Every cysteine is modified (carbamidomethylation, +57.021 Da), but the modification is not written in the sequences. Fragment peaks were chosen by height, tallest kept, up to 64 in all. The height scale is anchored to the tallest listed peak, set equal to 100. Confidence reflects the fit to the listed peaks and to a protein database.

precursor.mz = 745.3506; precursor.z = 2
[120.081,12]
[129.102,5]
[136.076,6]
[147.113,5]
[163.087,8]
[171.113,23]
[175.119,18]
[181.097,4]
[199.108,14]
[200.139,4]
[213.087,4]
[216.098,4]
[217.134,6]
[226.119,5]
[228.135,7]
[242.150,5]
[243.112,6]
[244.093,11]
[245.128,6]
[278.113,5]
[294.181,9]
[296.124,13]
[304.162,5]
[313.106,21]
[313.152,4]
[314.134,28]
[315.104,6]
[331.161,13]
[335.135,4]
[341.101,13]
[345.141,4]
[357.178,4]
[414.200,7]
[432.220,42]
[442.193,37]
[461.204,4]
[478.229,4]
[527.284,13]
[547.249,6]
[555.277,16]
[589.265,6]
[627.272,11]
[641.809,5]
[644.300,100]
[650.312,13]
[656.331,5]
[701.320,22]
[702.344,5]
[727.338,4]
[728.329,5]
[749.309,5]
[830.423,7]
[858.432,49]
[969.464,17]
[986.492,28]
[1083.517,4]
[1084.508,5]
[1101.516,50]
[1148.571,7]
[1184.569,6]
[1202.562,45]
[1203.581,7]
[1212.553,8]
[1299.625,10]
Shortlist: {"(carb)-FPTDQLTPDQER": "99%"}
Modifications: carbamylation on the N-terminus | Theoretical neutral mass: 1488.6845 Da | Precursor error: +1.4 ppm | Matched intensity: 71% | Cleavages seen: 10 of 11 | Protein match: Myeloperoxidase (MPO, P05164) | Organism: Homo sapiens | Stretches of unproven order: L6-T7
Labelled peaks:
175.119 y1 +R
304.162 y2 +E
432.220 y3 +Q
547.249 y4 +D
644.300 y5 +P
858.432 y7 +LT
986.492 y8 +Q
1101.516 y9 +D
1202.562 y10 +T
1299.625 y11 +P
650.312 y11^2
627.272 y5-NH3
969.464 y8-NH3
1083.517 y9-H2O
727.338 b6-H2O
728.329 b6-NH3
163.087 a1
171.113 internal-PT-CO
181.097 internal-PT-H2O
199.108 internal-PT
213.087 internal-PD
216.098 internal-DQ-CO
242.150 internal-QL
244.093 internal-DQ
296.124 internal-PTD-H2O
314.134 internal-PTD
345.141 internal-TDQ
357.178 internal-DQL
442.193 internal-PTDQ
555.277 internal-PTDQL
120.081 F immonium

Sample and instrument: Sample: Homo sapiens. Conditions of this sample: clinical group: histologically normal; time: adult; material: monocytes; extract: basic reversed-phase peptide fractionation; method: basic reversed-phase fractionation, LTQ Orbitrap Elite; fraction: 19. Digested with trypsin. Fragment ions were generated by HCD.